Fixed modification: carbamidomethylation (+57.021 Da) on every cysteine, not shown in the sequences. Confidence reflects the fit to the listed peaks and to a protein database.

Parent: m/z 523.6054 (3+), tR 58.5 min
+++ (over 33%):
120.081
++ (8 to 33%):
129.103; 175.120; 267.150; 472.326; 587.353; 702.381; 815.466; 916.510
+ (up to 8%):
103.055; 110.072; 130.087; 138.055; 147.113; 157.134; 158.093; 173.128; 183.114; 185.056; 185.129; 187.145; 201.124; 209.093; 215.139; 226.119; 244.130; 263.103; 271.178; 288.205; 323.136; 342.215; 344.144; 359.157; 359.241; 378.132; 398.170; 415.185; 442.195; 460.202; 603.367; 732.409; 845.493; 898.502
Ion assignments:
m/z 175.12: y1
m/z 288.21: y2
m/z 359.24: y3
m/z 472.33: y4
m/z 587.35: y5
m/z 702.38: y6
m/z 815.47: y7
m/z 916.51: y8
m/z 158.09: y1-17
m/z 271.18: y2-17
m/z 342.22: y3-17
m/z 898.50: y8-18
m/z 267.15: a2
m/z 157.13: int LA-28
m/z 185.13: int LA
m/z 187.15: int TI-28
m/z 215.14: int TI
m/z 244.13: int DK
m/z 263.10: int FD
m/z 344.14: int IDD
m/z 359.16: int DDK
m/z 378.13: int FDD
m/z 415.19: int DDLA
m/z 460.20: int DDKT
m/z 120.08: Imm-F
Suggested sequence: FFDDKTIDDLALR
Estimated probability: 0.99
PTMs: none
Elemental formula: C71H109N17O23
Mass error: +3.9 ppm
Cleavages seen: 8 of 12
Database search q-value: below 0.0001
Source protein: TrkA N-terminal domain protein (FUT82_11410, A0A0B7GW98)
Position in protein: 159-171
Measured neutral mass: 1567.794 Da
Stretches of unproven order: F1-K5

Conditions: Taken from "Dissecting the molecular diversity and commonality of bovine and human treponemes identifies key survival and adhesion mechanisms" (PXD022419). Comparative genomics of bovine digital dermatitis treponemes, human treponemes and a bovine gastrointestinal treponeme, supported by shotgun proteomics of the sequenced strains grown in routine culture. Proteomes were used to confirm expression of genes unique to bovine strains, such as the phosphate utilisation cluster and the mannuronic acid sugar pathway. Conditions of this sample: material: cell pellet. Proteins were subjected to digestion with trypsin. The spectra were recorded on Q Exactive.